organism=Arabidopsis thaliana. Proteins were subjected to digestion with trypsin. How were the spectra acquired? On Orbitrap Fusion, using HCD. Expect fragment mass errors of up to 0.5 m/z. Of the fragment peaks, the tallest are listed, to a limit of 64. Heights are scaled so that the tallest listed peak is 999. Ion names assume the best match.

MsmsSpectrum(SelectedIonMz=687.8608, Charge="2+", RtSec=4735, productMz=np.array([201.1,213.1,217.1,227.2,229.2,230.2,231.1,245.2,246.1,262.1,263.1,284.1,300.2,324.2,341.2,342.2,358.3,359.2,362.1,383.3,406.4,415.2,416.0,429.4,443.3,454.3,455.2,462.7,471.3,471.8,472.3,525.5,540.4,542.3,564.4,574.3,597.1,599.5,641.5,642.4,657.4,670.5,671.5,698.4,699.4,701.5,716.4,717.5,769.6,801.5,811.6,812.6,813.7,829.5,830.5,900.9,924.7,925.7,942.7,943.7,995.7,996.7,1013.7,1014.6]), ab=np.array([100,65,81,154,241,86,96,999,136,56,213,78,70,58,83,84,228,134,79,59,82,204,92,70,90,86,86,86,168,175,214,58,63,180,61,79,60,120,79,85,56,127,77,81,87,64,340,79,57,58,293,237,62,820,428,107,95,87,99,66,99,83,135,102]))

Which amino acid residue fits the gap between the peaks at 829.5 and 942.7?
With a residue mass of 113.1, leucine or isoleucine (L/I) matches the gap of 113.2.

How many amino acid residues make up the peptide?
12 residues.

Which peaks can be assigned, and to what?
{"263.1": "y2 +ED", "362.1": "y3 +V", "472.3": "b4", "716.4": "b6 +PF", "829.5": "b7 +L", "942.7": "b8 +L", "1013.7": "b9 +A", "245.2": "y2-18", "415.2": "y4-18", "641.5": "y6-18", "213.1": "b2-17", "341.2": "b3-18", "342.2": "b3-17", "454.3": "b4-18", "698.4": "b6-18", "699.4": "b6-17", "811.6": "b7-18", "924.7": "b8-18", "995.7": "b9-18", "801.5": "a7", "717.5": "b6 M+1", "830.5": "b7 M+1", "943.7": "b8 M+1", "1014.6": "b9 M+1"}

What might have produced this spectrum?
QTELPFLLAVED
Match probability: 99%